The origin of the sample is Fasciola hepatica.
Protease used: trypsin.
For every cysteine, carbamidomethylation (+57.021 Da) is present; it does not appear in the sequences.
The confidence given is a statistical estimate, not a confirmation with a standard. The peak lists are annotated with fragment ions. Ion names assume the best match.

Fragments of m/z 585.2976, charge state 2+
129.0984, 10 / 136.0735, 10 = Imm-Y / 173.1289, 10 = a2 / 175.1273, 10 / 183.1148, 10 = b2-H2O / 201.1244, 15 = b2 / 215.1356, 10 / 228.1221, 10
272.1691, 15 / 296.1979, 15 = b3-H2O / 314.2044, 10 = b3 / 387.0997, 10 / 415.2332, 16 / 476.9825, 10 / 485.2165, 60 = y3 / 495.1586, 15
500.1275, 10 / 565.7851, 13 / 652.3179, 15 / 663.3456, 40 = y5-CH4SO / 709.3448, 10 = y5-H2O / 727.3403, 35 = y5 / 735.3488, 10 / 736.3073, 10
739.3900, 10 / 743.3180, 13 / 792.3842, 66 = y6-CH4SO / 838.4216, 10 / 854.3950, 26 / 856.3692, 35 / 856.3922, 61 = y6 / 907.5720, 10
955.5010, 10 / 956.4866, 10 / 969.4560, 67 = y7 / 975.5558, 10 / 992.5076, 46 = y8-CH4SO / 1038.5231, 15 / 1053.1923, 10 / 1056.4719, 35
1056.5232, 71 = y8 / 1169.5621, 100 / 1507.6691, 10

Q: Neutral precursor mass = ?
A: Mass (neutral) 1168.581 Da, computed as (m/z − 1.00728) × 2.

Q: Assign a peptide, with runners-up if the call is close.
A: ISLEELYM(ox)R
Conf.: 0.99
Alternative assignments: none close

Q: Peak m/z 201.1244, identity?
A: It is b2 at m/z 201.1244: the first 2 residues (IS), charge 1+.

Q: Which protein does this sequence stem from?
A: Sodium/potassium-transporting ATPase subunit alpha (D915_004496, A0A4E0RTP8), residues 42 to 50; it is shared, with other genes numbering 1.